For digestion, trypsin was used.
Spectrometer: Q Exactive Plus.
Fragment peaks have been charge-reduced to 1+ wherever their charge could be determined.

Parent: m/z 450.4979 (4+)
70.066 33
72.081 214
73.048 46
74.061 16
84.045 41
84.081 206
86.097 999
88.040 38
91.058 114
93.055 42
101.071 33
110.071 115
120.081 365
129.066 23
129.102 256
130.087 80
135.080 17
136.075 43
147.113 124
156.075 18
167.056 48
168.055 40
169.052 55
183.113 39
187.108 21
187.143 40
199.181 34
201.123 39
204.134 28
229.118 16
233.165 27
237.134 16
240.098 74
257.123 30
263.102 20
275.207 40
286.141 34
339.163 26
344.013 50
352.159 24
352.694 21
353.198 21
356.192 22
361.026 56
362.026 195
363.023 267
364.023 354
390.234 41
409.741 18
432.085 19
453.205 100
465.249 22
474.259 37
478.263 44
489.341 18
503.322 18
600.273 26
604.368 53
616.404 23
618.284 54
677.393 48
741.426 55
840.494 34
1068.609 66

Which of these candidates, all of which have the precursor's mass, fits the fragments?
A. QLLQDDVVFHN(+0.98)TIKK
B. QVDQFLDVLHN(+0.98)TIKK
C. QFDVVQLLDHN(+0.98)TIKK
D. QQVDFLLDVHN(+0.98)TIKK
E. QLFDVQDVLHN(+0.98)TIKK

Answer: D
The matched b and y ions number 6 for A, 8 for B, 6 for C, 12 for D and 7 for E.

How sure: 99%
Matched peaks: 147.113 y1, 74.061 y1++, 275.207 y2, 489.341 y4, 604.368 y5, 741.426 y6, 840.494 y7, 478.263 y8++, 1068.609 y9, 257.123 b2, 356.192 b3, 618.284 b5, 129.102 y1-H2O, 130.087 y1-NH3, 240.098 b2-NH3, 339.163 b3-NH3, 453.205 b4-H2O, 600.273 b5-H2O, 101.071 a1, 201.123 int LD-CO, 229.118 int LD, 237.134 int VH, 263.102 int DF, 352.159 int DVH, 465.249 int LDVH, 72.081 imm V, 84.045 imm Q-NH3, 84.081 imm K-NH3, 86.097 imm L/I, 88.040 imm D, 110.071 imm H, 120.081 imm F